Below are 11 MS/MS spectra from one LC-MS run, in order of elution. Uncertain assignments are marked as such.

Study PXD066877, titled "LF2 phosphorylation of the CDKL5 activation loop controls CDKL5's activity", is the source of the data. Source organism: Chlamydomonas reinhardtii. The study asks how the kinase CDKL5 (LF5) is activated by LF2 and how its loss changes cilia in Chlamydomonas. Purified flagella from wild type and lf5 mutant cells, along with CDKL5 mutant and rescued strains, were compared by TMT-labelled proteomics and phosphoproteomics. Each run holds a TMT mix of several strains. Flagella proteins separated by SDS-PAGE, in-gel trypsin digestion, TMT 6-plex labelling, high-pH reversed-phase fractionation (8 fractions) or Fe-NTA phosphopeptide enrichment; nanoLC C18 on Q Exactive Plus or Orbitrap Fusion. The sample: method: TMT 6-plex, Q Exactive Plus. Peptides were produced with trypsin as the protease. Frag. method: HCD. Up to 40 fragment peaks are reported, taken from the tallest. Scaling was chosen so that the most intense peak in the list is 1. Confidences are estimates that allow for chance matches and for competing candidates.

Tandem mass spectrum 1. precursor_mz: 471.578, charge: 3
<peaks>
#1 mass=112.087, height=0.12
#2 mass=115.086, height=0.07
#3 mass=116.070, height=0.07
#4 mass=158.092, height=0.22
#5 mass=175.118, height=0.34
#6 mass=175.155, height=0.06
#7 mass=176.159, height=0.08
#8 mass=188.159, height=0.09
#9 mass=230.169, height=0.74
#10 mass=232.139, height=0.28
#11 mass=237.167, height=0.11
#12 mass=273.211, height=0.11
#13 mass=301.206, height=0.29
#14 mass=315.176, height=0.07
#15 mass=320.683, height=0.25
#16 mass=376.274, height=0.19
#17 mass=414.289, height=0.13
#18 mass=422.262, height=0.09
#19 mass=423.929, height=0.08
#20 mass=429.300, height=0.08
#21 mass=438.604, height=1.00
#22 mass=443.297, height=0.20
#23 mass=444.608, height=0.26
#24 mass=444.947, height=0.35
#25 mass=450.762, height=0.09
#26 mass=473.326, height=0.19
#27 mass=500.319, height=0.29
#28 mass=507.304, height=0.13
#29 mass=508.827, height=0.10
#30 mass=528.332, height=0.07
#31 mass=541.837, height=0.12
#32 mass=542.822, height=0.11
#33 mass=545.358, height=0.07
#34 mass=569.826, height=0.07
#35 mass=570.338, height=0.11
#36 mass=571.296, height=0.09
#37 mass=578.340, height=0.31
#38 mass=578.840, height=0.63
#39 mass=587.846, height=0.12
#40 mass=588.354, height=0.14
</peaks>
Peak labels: 230.169: whole tag; 473.326: y2; 376.274: y1; 237.167: y2++; 571.296: b4-H3PO4
Proposed peptide: [TMT6plex]-NTGS[Phospho]PSSPK[TMT6plex] (55%) or [TMT6plex]-NTGSPSS[Phospho]PK[TMT6plex] (20%) or [TMT6plex]-NT[Phospho]GSPSSPK[TMT6plex] (5%)

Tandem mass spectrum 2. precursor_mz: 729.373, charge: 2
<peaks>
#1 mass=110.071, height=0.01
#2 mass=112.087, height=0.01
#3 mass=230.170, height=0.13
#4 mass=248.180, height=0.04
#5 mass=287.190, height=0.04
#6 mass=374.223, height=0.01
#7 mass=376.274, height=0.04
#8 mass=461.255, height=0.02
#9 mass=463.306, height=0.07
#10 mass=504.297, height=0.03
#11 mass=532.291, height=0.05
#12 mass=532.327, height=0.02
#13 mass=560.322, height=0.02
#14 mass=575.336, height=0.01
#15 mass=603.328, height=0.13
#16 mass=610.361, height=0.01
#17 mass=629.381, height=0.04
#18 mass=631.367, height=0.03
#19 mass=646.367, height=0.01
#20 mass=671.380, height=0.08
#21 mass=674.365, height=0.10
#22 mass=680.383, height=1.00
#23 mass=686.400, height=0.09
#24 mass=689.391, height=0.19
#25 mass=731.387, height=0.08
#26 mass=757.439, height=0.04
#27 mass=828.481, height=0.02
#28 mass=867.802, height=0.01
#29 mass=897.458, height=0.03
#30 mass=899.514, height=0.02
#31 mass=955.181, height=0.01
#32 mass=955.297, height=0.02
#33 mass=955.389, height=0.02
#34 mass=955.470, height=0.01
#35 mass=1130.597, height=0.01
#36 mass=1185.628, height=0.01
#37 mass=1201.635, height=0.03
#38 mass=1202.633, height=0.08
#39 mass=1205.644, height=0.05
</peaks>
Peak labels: 680.383: precursor-H3PO4++; 230.170: whole tag; 603.328: b5; 674.365: b6; 686.400: y5-H3PO4; 731.387: b7; 463.306: y2; 532.291: b4; 757.439: y6-H3PO4; 376.274: y1; 629.381: y4-H3PO4; 287.190: b1; 897.458: b9-H3PO4; 504.297: a4; 828.481: y7-H3PO4; 461.255: b3; 899.514: y8-H3PO4; 532.327: y3-H3PO4; 374.223: b2; 646.367: a6; 575.336: a5
Proposed peptide: [TMT6plex]-GSSAAAGPS[Phospho]SK[TMT6plex] (98%)

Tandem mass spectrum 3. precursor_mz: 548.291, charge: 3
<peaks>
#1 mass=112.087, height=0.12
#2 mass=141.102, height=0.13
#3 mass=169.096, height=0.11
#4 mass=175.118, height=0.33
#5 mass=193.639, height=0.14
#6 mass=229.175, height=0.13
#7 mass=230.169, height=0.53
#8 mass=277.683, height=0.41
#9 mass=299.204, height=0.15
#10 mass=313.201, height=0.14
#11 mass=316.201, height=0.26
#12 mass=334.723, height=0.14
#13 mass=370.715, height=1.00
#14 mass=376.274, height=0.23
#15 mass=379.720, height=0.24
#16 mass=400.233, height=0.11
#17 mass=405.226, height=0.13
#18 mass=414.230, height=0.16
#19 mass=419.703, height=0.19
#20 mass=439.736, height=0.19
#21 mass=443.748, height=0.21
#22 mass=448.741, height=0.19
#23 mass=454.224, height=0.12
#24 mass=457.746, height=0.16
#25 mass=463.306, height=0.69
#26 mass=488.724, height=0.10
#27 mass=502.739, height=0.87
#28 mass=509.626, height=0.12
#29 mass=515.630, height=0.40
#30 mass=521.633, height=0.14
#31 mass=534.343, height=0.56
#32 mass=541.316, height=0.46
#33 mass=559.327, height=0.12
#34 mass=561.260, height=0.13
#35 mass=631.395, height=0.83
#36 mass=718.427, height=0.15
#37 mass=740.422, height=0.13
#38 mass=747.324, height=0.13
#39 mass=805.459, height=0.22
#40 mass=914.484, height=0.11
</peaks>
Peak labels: 370.715: b5-H3PO4++; 631.395: y4; 463.306: y2; 534.343: y3; 230.169: whole tag; 277.683: b3-H3PO4++; 515.630: precursor-H3PO4+++; 316.201: y4++; 376.274: y1; 805.459: y6; 419.703: b5++; 414.230: b6-H3PO4++; 457.746: b7-H3PO4++; 718.427: y5; 193.639: b1++; 313.201: b4-H3PO4++; 740.422: b5-H3PO4; 141.102: int PA-CO; 112.087: imm(R-NH3); 914.484: b7-H3PO4; 169.096: int PA
Proposed peptide: [TMT6plex]-RVS[Phospho]ADSSPASK[TMT6plex] (99%)

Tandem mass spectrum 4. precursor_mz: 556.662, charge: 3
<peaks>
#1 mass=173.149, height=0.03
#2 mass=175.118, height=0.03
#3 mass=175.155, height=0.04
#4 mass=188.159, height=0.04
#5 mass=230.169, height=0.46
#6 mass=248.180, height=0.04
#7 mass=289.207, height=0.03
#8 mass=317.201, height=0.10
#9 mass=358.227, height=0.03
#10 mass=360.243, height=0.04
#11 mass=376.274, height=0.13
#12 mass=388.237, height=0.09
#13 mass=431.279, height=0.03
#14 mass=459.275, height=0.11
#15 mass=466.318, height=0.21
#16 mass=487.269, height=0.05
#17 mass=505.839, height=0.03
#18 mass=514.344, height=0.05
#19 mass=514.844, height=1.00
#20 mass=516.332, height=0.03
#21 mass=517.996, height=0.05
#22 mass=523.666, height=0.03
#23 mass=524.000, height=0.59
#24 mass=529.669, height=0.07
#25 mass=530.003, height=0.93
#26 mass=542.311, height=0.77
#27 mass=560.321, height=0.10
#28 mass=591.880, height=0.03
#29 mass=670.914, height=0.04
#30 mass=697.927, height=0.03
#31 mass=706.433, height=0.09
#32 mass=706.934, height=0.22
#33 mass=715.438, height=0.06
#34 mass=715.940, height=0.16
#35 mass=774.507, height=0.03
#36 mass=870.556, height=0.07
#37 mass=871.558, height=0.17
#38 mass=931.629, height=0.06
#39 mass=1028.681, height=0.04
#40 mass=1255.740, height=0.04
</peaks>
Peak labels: 514.844: y5++; 542.311: b4-H3PO4; 524.000: precursor-H3PO4+++; 230.169: whole tag; 466.318: y4++; 376.274: y1; 459.275: b3; 317.201: b1; 388.237: b2; 931.629: y4; 1028.681: y5; 360.243: a2; 289.207: a1; 591.880: y7-H3PO4++; 505.839: y5-H2O++; 431.279: a3
Proposed peptide: [TMT6plex]-SAAT[Phospho]PPTK[TMT6plex]K[TMT6plex] (99%)

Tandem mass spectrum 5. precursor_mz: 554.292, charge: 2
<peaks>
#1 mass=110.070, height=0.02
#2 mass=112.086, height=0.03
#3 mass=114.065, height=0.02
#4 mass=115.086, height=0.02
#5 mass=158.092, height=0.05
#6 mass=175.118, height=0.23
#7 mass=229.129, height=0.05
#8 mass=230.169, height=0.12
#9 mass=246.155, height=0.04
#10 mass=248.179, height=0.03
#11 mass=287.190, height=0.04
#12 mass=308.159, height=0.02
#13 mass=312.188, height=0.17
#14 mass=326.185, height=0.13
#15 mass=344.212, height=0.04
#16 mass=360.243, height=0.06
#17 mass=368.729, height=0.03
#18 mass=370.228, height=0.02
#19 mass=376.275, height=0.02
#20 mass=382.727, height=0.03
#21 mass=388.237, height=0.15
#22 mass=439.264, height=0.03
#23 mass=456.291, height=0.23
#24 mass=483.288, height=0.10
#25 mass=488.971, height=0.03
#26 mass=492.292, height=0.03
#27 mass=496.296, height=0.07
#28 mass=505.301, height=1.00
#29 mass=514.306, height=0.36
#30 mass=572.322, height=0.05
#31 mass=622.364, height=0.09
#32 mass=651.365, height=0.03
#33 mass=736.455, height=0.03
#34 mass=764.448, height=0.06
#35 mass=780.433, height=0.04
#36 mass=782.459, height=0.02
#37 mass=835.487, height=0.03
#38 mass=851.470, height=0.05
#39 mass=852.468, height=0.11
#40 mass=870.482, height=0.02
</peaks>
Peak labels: 505.301: precursor-H3PO4++; 175.118: y1; 456.291: y4; 388.237: b2; 230.169: whole tag; 622.364: y6-H3PO4; 360.243: a2; 764.448: b6-H3PO4; 158.092: y1-NH3; 229.129: y2-NH3; 246.155: y2; 287.190: b1; 835.487: b7-H3PO4; 112.086: imm(R-NH3); 651.365: b5-H3PO4; 439.264: y4-NH3; 370.228: b2-H2O
Proposed peptide: [TMT6plex]-GTPS[Phospho]PLAR (99%)

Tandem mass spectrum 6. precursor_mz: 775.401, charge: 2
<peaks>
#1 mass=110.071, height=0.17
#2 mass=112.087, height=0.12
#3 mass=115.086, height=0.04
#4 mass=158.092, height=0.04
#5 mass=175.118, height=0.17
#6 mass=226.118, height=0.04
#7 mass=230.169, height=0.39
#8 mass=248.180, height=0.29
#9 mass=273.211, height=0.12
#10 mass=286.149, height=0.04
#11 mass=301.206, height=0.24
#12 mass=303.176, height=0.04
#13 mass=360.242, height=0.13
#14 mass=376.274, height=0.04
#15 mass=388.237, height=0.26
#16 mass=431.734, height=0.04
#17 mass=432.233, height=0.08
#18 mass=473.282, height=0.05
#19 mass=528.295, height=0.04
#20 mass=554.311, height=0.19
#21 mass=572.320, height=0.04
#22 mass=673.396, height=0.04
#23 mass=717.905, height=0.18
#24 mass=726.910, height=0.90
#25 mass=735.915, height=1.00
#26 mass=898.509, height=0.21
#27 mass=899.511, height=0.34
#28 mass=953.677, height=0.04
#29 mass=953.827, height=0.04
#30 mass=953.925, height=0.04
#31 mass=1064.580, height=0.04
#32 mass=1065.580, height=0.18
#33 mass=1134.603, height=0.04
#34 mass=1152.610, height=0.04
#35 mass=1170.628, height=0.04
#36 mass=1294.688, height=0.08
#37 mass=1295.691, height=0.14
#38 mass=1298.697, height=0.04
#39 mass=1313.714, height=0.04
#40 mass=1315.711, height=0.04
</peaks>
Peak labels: 230.169: whole tag; 388.237: b2; 301.206: b1; 898.509: y9; 554.311: b4-H3PO4; 175.118: y1; 360.242: a2; 273.211: a1; 112.087: imm(R-NH3); 473.282: y5; 286.149: y3-NH3; 303.176: y3; 158.092: y1-NH3; 1064.580: y11-H3PO4; 673.396: y7
Proposed peptide: [TMT6plex]-ASPS[Phospho]PQTVAVAGR (99%)

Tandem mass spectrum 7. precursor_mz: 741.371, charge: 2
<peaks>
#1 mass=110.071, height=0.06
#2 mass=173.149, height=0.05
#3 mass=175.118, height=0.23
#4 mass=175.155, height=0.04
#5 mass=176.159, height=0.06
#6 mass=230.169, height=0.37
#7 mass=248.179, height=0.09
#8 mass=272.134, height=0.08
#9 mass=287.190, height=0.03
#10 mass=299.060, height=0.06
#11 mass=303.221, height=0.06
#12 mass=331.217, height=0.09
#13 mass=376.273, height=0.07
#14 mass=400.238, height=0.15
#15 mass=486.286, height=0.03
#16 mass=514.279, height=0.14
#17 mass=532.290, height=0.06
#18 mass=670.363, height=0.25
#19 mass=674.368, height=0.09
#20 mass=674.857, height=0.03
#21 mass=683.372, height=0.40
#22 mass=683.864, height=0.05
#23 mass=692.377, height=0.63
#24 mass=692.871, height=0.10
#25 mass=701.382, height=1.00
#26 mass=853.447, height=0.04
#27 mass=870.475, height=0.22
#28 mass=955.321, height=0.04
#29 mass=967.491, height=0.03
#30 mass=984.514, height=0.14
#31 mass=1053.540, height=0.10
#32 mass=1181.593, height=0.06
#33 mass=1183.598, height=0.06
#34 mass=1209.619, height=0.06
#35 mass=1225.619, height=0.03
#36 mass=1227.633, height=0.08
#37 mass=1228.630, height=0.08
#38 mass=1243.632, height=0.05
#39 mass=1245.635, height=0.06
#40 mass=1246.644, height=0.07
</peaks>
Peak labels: 692.377: precursor-H3PO4++; 230.169: whole tag; 175.118: y1; 870.475: y8; 400.238: b2-H3PO4; 514.279: b3-H3PO4; 984.514: y9; 1053.540: y10-H3PO4; 331.217: b1; 272.134: y2-NH3; 303.221: a1; 1209.619: b10-H3PO4; 853.447: y8-NH3; 967.491: y9-NH3
Proposed peptide: [TMT6plex]-TS[Phospho]NPNLSGINR (90%)

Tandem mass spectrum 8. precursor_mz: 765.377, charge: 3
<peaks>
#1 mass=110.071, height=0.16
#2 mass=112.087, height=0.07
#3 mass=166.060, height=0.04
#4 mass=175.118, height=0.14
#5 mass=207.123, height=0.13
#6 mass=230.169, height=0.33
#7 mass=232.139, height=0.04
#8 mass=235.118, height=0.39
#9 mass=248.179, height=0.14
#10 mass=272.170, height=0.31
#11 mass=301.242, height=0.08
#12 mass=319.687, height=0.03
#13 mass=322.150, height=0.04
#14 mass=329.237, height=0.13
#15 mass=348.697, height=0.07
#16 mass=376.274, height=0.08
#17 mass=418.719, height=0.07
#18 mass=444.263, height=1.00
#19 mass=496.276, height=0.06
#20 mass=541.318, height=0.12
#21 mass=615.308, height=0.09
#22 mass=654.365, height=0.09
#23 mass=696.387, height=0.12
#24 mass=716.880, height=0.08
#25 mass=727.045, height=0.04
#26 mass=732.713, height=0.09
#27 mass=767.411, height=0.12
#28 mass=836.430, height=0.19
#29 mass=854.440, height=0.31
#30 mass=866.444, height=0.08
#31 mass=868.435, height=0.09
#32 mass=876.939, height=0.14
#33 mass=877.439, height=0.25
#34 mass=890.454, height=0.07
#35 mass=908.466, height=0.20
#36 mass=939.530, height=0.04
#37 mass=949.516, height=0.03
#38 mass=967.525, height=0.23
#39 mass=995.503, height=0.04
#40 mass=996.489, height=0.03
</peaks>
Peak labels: 444.263: b2; 235.118: int PH; 230.169: whole tag; 272.170: y2; 854.440: b6; 877.439: y17-H3PO4++ M+1; 967.525: b7; 908.466: y9-H3PO4; 836.430: b6-H2O; 110.071: imm(H); 876.939: y17-H3PO4++; 175.118: y1; 329.237: b1; 207.123: int PH-CO; 767.411: b5; 696.387: y7-H3PO4; 541.318: b3; 615.308: y12-H3PO4++; 732.713: precursor-H3PO4+++; 301.242: a1; 112.087: imm(R-NH3); 348.697: y7-H3PO4++; 939.530: a7; 995.503: y10-H3PO4; 322.150: int PHS; 949.516: b7-H2O
Proposed peptide: [TMT6plex]-VDPPESLPHSPDGAARS[Phospho]PR (99%)

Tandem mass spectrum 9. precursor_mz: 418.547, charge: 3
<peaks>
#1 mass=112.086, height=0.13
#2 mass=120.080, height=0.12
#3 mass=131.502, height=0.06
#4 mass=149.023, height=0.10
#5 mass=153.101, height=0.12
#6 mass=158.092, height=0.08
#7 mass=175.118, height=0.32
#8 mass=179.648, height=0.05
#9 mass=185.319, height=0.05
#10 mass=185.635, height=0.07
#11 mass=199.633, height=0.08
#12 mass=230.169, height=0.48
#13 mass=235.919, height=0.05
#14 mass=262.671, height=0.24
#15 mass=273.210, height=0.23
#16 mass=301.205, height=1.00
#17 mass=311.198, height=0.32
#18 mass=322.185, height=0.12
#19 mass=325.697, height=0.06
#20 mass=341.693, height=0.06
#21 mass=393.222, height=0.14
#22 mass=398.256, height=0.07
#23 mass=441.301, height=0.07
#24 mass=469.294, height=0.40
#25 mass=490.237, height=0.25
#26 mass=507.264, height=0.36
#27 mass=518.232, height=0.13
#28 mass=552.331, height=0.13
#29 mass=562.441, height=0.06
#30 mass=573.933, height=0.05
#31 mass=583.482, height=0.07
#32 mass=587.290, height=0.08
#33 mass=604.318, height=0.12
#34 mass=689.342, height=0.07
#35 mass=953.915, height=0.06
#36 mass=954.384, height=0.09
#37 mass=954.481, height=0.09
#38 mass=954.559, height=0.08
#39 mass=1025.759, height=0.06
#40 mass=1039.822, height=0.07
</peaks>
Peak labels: 301.205: b1; 230.169: whole tag; 469.294: b3; 507.264: y4; 175.118: y1; 490.237: y4-NH3; 273.210: a1; 393.222: y3; 552.331: b4-H3PO4; 112.086: imm(R-NH3); 604.318: y5; 120.080: imm(F); 322.185: y2; 158.092: y1-NH3; 587.290: y5-NH3; 441.301: a3; 398.256: b2
Proposed peptide: [TMT6plex]-APAT[Phospho]PNAFR (99%)

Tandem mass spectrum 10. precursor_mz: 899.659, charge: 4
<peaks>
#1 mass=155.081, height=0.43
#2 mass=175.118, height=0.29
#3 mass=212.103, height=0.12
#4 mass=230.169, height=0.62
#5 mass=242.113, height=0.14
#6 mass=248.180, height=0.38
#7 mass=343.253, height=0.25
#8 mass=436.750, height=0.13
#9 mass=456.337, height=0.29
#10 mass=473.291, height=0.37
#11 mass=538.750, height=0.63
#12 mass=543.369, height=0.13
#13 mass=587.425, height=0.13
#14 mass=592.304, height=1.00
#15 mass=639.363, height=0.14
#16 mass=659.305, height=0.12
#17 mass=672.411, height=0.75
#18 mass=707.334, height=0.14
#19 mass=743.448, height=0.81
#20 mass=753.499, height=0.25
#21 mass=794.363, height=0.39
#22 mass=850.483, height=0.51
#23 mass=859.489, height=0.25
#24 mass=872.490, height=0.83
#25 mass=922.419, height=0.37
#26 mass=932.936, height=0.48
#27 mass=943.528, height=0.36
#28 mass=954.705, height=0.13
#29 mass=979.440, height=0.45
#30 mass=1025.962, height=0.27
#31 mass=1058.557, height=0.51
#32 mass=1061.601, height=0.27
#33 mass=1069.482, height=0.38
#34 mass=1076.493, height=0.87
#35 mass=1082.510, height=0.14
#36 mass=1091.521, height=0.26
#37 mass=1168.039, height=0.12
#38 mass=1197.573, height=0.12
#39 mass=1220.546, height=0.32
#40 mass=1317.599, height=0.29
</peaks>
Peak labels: 592.304: y6; 1076.493: y12; 872.490: b6; 743.448: b5; 672.411: b4; 538.750: y12++; 230.169: whole tag; 1058.557: b8; 932.936: y21-H3PO4++; 979.440: y11; 155.081: int PG; 794.363: y8; 1069.482: y24-H3PO4++; 922.419: y10; 943.528: b7; 1220.546: y14; 456.337: b2; 1317.599: y15; 175.118: y1; 1025.962: y23-H3PO4++; 343.253: b1; 707.334: y7; 242.113: int PGS; 543.369: b3; 212.103: int PGG; 659.305: y15++
Proposed peptide: [TMT6plex]-LISEAEADSNTSADGS[Phospho]RHGAPGSPGGASDGGTTTR (95%)

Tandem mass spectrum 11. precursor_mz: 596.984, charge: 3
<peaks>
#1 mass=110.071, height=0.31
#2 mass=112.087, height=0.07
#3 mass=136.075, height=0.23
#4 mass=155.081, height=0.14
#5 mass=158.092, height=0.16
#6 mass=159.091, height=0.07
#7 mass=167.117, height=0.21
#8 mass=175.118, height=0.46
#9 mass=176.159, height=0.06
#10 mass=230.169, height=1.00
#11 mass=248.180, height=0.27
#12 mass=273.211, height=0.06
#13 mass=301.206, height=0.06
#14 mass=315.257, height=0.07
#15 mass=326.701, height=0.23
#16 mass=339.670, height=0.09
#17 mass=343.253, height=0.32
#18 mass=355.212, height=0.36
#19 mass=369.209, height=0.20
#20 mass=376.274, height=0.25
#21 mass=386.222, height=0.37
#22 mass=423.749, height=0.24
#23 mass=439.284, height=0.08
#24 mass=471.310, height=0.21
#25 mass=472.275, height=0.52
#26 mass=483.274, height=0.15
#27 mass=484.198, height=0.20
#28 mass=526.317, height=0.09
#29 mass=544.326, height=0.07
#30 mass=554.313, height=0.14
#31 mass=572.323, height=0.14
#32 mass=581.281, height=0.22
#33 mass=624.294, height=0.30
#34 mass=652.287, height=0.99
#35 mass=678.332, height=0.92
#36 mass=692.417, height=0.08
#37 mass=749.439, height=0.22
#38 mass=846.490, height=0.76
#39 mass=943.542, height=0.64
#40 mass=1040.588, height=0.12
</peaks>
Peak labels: 230.169: whole tag; 652.287: b4; 846.490: y8; 943.542: y9; 472.275: y9++; 175.118: y1; 386.222: b2-H3PO4; 110.071: imm(H); 624.294: a4; 423.749: y8++; 749.439: y7; 484.198: b2; 158.092: y1-NH3; 483.274: b3-H3PO4; 155.081: int PG; 554.313: b4-H3PO4; 1040.588: y10; 692.417: y6; 112.087: imm(R-NH3)
Proposed peptide: [TMT6plex]-SS[Phospho]PAPPPPGPGLLHR (80%) or [TMT6plex]-S[Phospho]SPAPPPPGPGLLHR (20%)